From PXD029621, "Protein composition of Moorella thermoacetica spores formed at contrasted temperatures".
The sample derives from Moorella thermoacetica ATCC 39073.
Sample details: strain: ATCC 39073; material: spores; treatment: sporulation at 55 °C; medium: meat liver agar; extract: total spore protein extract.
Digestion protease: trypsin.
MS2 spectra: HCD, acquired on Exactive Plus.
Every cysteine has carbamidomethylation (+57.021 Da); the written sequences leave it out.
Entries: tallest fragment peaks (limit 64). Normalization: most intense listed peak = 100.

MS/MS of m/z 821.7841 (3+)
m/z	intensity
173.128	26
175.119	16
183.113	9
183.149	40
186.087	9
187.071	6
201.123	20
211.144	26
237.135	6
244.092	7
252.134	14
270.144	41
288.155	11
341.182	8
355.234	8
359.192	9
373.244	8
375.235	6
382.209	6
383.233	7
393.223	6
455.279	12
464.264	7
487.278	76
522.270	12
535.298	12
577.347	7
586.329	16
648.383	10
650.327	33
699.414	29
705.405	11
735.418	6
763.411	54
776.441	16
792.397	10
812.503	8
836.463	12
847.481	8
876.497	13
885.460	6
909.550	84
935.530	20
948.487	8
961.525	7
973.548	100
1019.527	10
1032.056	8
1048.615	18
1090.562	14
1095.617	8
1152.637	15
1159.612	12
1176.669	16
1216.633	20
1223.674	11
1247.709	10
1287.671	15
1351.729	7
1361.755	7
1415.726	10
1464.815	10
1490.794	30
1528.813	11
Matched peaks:
- 173.128: a(2)
- 175.119: y(1)
- 183.113: b(2)-H2O
- 183.149: internal-PI-CO
- 186.087: internal-AGG
- 187.071: internal-GE
- 201.123: b(2)
- 211.144: internal-PI
- 237.135: internal-VH
- 244.092: internal-GGE
- 270.144: b(3)-H2O
- 288.155: b(3)
- 355.234: internal-IIQ
- 359.192: internal-SSIA
- 375.235: y(3)
- 382.209: y(6)^2+
- 393.223: internal-GVHV
- 455.279: y(8)-CH4SO^2+
- 487.278: y(8)^2+
- 522.270: y(4)
- 586.329: y(5)-CH4SO
- 650.327: y(5)
- 699.414: y(6)-CH4SO
- 763.411: y(6)
- 812.503: y(7)-CH4SO
- 836.463: b(9)
- 876.497: y(7)
- 909.550: y(8)-CH4SO
- 935.530: b(10)
- 973.548: y(8)
- 1032.056: y(20)^2+
- 1048.615: b(11)
- 1095.617: y(10)-CH4SO
- 1152.637: y(11)-CH4SO
- 1159.612: y(10)
- 1176.669: b(12)
- 1216.633: y(11)
- 1223.674: y(12)-CH4SO
- 1247.709: b(13)
- 1287.671: y(12)
- 1351.729: y(13)-CH4SO
- 1361.755: b(15)
- 1415.726: y(13)
- 1464.815: y(14)-CH4SO
- 1490.794: b(16)
- 1528.813: y(14)
Putative peptide: LSSIAAGVHVLQAGGEPIIQM(ox)TVR
Chance of being right: 99%
Also possible: none close
Chemical formula: C107H183N31O33S
Calculated monoisotopic mass: 2462.3315 Da
Cleavages seen: 17 of 23
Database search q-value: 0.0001
Observed mass: 2462.330 Da